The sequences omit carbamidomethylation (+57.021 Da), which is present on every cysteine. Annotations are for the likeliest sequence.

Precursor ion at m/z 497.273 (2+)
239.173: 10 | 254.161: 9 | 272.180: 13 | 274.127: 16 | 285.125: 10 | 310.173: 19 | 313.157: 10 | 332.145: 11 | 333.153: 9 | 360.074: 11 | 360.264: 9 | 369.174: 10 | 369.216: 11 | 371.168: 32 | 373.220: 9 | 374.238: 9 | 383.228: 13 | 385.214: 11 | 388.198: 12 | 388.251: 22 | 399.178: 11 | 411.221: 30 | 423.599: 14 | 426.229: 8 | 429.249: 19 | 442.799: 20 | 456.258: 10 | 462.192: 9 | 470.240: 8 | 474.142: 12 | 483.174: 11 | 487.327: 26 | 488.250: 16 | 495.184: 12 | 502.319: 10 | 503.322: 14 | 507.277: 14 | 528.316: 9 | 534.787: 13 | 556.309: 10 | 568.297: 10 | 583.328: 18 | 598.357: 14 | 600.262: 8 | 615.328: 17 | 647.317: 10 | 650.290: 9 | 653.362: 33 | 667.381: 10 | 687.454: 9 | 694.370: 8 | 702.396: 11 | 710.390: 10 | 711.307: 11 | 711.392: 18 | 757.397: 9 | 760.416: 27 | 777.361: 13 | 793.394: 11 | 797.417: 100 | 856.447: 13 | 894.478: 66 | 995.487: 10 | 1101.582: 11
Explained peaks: y2 +YK at 310.173, y3 +T at 411.221, y5 +WI at 710.390, y6 +S at 797.417, y7 +P at 894.478, b4 at 470.240, b5 +I at 583.328, y4-NH3 at 507.277, int. SWIT at 488.250
Shortlist:
1. VPSWITYK | secure
PTMs: none
Calculated mass: 992.5331 Da
Cleavages seen: 6 of 7
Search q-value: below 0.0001
Residues the ladder does not order: Y7-K8

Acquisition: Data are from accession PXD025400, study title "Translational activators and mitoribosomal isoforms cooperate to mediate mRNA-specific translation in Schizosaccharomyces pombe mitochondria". Source species: Schizosaccharomyces pombe 927. Conditions of this sample: material: mitochondria; extract: anti-cMyc immunoprecipitate. Digest: trypsin. Measured on timsTOF Pro.